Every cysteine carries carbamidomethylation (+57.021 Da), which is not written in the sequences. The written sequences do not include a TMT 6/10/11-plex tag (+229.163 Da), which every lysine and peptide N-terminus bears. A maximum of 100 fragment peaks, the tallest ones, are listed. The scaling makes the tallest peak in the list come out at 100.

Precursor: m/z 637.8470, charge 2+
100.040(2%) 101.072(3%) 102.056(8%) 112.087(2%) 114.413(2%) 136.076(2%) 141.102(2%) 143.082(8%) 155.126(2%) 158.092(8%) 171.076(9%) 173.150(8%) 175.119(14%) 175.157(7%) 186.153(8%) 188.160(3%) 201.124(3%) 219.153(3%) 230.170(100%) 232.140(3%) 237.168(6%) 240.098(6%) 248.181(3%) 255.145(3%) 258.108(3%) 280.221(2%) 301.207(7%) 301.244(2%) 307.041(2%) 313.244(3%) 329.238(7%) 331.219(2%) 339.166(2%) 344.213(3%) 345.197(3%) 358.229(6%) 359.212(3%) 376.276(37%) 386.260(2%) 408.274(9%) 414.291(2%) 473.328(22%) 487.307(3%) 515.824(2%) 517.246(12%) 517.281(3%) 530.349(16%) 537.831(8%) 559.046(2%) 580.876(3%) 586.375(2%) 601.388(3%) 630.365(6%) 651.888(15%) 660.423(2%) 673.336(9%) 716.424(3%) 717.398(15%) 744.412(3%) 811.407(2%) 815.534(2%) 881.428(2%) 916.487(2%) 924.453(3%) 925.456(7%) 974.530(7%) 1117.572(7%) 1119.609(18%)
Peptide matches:
- ESAINVAEGR: fairly confident
PTMs: only the fixed ones | Molecular formula: C50[13C]4H92N15[15N]O19 | Error: -2.7 ppm | Protein: Stomatin-like protein 2, mitochondrial (stoml2, Q7SY50) | Protein positions: 217-226 | Organism: Danio rerio | Precursor neutral mass: 1273.679 Da | Order not shown by the fragments: S2-A3, V6-E8
Fragment matches: Imm-E (102.056); Imm-R-NH3 (112.087); y1-NH3 (158.092); y1 (175.119); cleaved tag (230.170); y2 (232.140); a1 (331.219); b1 (359.212); b3 (517.281); b4 (630.365); b5 (744.412); y9 (916.487)

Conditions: The specimen is from Danio rerio. Experimental condition: material: testis; time: 21 days exposure. Proteolytic enzyme: trypsin. The spectra were recorded on Q Exactive.